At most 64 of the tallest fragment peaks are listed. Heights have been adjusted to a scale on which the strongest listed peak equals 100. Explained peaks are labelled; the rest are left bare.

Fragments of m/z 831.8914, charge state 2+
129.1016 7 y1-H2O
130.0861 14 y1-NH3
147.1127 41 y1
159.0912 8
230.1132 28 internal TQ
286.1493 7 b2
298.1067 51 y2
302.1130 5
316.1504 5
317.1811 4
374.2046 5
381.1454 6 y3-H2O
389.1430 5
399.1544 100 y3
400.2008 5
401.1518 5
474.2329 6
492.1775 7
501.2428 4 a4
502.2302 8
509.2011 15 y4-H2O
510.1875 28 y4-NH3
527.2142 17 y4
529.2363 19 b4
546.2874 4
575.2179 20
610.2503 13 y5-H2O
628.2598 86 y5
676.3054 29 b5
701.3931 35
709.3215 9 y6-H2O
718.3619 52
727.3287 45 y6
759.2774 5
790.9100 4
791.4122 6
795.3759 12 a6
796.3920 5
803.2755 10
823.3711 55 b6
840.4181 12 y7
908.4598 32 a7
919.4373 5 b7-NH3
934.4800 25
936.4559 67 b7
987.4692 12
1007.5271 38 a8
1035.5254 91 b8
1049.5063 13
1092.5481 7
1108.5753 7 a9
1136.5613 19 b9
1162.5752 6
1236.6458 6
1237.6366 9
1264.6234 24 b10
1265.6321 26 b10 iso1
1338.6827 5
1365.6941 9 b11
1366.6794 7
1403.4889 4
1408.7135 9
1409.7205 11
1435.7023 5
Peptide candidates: {"RENEFFIVTQTC[Trioxidation]K": "90%"}
Mods: trioxidation on C12
Molecular formula: C71H111N19O25S
Monoisotopic mass: 1661.7719 Da
Error: -2.2 ppm
Intensity explained: 74%
From protein: Kininogen-1 (Kng1, O08677)
Neutral mass: 1661.768 Da

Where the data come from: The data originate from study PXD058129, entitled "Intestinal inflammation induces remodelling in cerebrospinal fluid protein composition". Organism: Mus musculus. Sample conditions: material: cerebrospinal fluid; extract: ENRICH-iST bead enrichment. The proteins were cleaved with trypsin. Instrument for these spectra: Q Exactive.